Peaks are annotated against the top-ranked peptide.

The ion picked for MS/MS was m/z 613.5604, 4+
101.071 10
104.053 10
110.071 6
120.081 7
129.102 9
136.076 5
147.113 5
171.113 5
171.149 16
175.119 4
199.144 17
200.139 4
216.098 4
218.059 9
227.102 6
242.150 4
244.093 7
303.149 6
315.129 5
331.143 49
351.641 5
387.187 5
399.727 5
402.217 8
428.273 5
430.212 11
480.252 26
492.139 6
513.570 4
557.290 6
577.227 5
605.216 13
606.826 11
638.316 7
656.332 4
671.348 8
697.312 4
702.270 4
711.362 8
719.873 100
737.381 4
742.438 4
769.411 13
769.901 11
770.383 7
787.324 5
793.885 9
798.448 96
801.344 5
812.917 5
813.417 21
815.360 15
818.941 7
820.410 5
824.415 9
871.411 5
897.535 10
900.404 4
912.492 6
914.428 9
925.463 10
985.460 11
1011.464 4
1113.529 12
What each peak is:
- 104.053: immonium M
- 175.119: y1
- 428.273: y3
- 480.252: y13(3+)
- 492.139: b4
- 557.290: y10(2+)
- 606.826: y11(2+)
- 671.348: y12(2+)
- 702.270: b6
- 711.362: y13-17(2+)
- 719.873: y13(2+)
- 742.438: y6
- 769.411: y14(2+)
- 815.360: b7
- 818.941: y15(2+)
- 914.428: b8
Plausible peptides: {"M[Oxidation]DNDIPLVVPEVNAADAKDRPR": "99%"}
PTMs: oxidation on M1
Chemical formula: C103H171N31O36S
Precursor mass error: -4.0 ppm
Protein match: Aspartate-semialdehyde dehydrogenase (asd, A0A139KUL1)
Order not fixed by the main ion series: M1-D4, I5-P6, N13-D16, A17-D19, R20-P21

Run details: Digestion enzyme: trypsin. Mass spectrometer Orbitrap Exploris 480, fragmentation HCD.